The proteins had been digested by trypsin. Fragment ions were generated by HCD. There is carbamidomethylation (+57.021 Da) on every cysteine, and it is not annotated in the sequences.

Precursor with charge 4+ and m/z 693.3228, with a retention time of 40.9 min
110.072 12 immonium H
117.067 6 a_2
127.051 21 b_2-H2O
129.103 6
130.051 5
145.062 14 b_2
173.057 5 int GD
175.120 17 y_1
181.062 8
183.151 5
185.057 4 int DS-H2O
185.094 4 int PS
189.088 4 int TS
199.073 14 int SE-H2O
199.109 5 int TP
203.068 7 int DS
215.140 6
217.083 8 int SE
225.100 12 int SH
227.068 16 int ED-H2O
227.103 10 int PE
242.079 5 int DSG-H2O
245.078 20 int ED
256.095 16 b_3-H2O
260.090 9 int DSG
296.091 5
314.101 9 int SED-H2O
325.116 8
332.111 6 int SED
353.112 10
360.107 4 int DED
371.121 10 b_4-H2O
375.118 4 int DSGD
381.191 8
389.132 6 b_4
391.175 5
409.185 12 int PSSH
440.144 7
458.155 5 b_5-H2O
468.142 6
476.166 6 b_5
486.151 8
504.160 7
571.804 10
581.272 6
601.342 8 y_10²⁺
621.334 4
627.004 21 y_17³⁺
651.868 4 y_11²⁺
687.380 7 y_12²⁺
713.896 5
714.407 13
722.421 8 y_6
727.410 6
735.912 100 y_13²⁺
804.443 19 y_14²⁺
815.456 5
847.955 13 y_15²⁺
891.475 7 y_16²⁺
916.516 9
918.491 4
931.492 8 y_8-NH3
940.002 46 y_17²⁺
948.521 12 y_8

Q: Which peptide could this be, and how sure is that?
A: GSEDSGDEDPSSHPATPRPEFTSVIR
Match confidence: 0.99

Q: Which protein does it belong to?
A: Neuronal PAS domain-containing protein 1 (NPAS1, Q99742), residues 474 to 499.